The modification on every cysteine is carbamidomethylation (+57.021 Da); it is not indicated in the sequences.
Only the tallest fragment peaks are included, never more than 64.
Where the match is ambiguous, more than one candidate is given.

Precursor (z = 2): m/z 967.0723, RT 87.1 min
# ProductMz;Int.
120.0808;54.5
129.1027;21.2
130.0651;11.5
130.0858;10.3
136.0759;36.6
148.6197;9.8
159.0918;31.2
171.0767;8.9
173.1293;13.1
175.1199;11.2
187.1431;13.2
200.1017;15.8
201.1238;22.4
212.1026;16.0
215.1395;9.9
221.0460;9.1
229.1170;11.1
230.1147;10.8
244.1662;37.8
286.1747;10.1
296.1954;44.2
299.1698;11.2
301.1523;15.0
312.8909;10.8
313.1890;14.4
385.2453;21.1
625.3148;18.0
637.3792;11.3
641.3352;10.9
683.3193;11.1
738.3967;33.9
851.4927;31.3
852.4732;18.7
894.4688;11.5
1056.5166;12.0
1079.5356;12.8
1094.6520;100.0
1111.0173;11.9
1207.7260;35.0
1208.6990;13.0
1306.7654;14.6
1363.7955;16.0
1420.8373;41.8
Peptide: VTIAQGGVLPN[+0.9840]IQ[+0.9840]AVLLPK
ID confidence: 0.80
Precursor neutral mass: 1932.130 Da
Marked peaks: y2 244.1662; y10 1094.6520; y11 1207.7260; y13 1363.7955; y14 1420.8373; b2 201.1238; b4 385.2453; y1-H2O 129.1027; y1-NH3 130.0858; b3-H2O 296.1954; a2 173.1293; TIA internal 286.1747; IAQ internal 313.1890

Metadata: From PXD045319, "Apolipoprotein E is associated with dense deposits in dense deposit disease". Sample: Homo sapiens. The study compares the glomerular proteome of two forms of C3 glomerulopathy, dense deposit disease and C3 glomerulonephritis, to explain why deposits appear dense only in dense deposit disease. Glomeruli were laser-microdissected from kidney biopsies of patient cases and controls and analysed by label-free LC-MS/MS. Experimental condition: material: laser-microdissected glomeruli (FFPE kidney biopsy). Protein digestion was performed with trypsin.